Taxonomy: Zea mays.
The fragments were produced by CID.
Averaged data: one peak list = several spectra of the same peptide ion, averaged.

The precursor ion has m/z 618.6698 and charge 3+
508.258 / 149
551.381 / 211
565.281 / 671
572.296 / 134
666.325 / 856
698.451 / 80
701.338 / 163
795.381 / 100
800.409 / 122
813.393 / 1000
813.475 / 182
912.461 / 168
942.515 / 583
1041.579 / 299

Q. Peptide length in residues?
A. Peptide length = 15 residues.

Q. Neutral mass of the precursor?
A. In daltons, 1852.988, from (m/z − 1.00728) × 3.

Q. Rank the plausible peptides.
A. KIPVIFDEVFTGFWR
Estimated confidence: 0.99

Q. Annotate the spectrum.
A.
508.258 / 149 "y3"
551.381 / 211 "b5"
565.281 / 671 "y4"
572.296 / 134 "internal-PVIFD"
666.325 / 856 "y5"
698.451 / 80 "b6"
701.338 / 163 "internal-PVIFDE"
795.381 / 100 "y6-18"
800.409 / 122 "none"
813.393 / 1000 "y6"
813.475 / 182 "b7"
912.461 / 168 "y7"
942.515 / 583 "b8"
1041.579 / 299 "b9"